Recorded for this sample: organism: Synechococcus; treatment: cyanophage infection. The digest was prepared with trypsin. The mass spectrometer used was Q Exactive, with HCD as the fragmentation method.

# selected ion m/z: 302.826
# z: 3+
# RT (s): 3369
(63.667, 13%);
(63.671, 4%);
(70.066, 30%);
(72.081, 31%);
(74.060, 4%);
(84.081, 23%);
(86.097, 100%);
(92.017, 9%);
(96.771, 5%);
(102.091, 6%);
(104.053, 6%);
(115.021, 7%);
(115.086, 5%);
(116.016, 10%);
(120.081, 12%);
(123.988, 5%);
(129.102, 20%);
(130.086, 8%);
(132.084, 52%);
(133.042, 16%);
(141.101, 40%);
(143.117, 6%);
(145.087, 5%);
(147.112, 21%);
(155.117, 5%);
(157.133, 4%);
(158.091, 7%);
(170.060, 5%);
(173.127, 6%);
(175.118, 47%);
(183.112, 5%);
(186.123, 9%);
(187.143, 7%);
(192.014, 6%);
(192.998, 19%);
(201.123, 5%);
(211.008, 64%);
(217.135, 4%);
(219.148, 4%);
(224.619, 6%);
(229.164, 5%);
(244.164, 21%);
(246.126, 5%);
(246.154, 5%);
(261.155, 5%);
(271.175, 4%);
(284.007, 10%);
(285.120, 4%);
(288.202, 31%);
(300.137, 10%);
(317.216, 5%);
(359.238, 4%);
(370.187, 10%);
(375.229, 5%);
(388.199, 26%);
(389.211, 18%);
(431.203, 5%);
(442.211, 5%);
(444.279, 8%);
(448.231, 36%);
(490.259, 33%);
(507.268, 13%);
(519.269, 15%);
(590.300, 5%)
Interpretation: (cam)-KMAAC(cam)LR, probability 60% / KM(cam)AAC(cam)LR, probability 15% / K(cam)MAAC(cam)LR, probability 15%
Too few site-determining ions to place the modification firmly.
Fragment ions (best match): imm L/I = 86.097, y1 = 175.118, y3 = 448.231, y2 = 288.202, b3 = 388.199, imm K-NH3 = 84.081, imm C(cam) = 133.042, y4 = 519.269, b2-NH3 = 300.137, b3-H2O = 370.187, b1 = 186.123, y1-NH3 = 158.091, imm M = 104.053, y3²⁺ = 224.619, y3-NH3 = 431.203, y5 = 590.300, b4-NH3 = 442.211, y2-NH3 = 271.175